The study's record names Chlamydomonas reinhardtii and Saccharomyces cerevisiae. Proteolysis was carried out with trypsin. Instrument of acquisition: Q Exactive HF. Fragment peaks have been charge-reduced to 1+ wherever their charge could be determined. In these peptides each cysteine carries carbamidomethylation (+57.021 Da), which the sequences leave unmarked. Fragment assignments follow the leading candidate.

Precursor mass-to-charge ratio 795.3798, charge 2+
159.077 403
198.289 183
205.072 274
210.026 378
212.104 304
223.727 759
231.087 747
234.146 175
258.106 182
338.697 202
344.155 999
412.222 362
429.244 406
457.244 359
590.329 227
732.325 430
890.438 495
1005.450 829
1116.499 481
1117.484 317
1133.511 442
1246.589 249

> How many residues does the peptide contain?
Residue count: 15.

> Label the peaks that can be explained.
234.146 [y(2)]; 590.329 [y(5)]; 890.438 [y(8)]; 1005.450 [y(9)]; 1133.511 [y(10)]; 1246.589 [y(11)]; 159.077 [b(2)]; 344.155 [b(4)]; 457.244 [b(5)]; 1116.499 [y(10)-NH3]; 212.104 [b(3)-H2O]

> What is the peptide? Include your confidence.
ASANIQDANDKNNSK
Confidence in the match: high, 99%

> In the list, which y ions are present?
y2, y5, y8, y9, y10 and y11.